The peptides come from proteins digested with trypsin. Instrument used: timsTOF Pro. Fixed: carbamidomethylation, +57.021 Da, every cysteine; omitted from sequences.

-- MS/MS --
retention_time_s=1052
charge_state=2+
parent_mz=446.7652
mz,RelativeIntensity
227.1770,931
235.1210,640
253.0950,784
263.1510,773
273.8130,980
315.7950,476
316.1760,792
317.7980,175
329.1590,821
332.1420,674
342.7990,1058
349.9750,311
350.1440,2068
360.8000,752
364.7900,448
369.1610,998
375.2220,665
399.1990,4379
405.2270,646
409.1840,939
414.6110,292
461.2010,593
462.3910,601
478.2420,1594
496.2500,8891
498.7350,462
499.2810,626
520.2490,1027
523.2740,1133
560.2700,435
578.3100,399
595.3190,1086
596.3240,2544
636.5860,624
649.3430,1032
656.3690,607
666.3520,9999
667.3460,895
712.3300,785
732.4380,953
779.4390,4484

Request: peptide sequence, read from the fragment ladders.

Since the precursor at m/z 446.7652 has charge 2+, its neutral mass is 891.516 Da.

y ladder from the C-terminus, baseline water + proton = 19.018:
y ion 399.1990: +380.1812 = residues not identified by this step
y ion 496.2500: +97.0510 = P
y ion 595.3190: +99.0690 = V
y ion 666.3520: +71.0330 = A
y ion 779.4390: +113.0870 = L/I
Difference between MH+ and the last y ion: 113.08 = L/I

Putting the steps together: LLAVP(380.1812 Da). This is not a full sequence. Leu and Ile weigh the same, so both are written L.

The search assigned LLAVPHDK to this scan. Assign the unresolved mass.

380.1812: HDK, 380.181 by calculation
The whole peptide comes to 891.518 Da, against 891.516 measured.

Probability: 0.99
Fragment annotation: y3 (399.20); y4 (496.25); y5 (595.32); y6 (666.35); y7 (779.44); b2 (227.18); y4-H2O (478.24); int. HD (253.10); int. PHD (350.14); int. AVPH (405.23)